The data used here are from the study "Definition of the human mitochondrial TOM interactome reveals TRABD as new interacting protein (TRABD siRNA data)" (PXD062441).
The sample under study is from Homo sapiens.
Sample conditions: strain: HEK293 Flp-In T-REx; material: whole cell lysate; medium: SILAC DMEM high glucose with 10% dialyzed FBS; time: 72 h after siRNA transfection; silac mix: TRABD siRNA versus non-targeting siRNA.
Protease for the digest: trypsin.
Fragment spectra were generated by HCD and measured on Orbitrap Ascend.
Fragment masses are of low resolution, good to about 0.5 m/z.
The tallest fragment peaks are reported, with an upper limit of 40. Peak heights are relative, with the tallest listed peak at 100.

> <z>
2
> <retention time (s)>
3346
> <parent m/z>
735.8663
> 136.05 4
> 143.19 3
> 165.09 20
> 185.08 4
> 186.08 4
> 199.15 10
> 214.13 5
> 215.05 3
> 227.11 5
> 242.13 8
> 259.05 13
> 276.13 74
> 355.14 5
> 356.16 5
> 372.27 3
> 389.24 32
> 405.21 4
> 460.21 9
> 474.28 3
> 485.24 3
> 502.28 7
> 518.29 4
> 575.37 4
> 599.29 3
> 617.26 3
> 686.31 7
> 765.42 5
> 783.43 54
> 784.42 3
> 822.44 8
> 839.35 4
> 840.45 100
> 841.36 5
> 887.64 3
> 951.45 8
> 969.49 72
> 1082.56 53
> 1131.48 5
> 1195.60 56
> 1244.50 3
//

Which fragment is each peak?
185.08 y1, 242.13 y2, 259.05 b2-NH3, 276.13 b2, 355.14 y3-H2O, 356.16 y3-NH3, 372.27 b3-NH3, 389.24 b3, 460.21 y4, 474.28 a4, 502.28 b4, 686.31 y6, 765.42 y7-H2O, 783.43 y7, 784.42 y7 M+1, 822.44 y8-H2O, 840.45 y8, 841.36 y8 M+1, 951.45 y9-H2O, 969.49 y9, 1082.56 y10, 1195.60 y11

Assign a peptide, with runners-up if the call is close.
FQLLEGPPESMGR[Label:13C(6)15N(4)] (confidence 0.99)

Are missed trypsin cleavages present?
None were missed.